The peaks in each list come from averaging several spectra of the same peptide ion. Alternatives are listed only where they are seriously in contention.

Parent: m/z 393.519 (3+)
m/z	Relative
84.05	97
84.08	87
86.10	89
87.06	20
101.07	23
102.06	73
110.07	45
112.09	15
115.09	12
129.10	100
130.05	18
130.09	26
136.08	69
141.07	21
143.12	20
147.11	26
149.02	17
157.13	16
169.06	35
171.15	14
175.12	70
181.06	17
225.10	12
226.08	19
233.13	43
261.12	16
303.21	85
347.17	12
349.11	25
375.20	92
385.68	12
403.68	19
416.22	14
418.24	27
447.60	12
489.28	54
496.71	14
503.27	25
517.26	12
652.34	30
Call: EGENPYAN[Deamidated]KR 99%
Mods: deamidation on N8; Calculated mass: 1177.5364 Da; Intensity explained: 53%; Cleavages seen: 6 of 9; Protein: GTPase Der (der, P0A6P5); Position in protein: 459-468; Organism: Escherichia coli; Residues the ladder does not order: E1-N4
Marked peaks: y1 at 175.12, y2 at 303.21, y3 at 418.24, y4 at 489.28, y5 at 652.34, y6^2 at 375.20, b2-18 at 169.06, a1 at 102.06, immonium E-18 at 84.05, immonium K-17 at 84.08, immonium N at 87.06, immonium R-17 at 112.09, immonium Y at 136.08

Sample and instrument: Material from Escherichia coli was analysed. The method of fragmentation was HCD.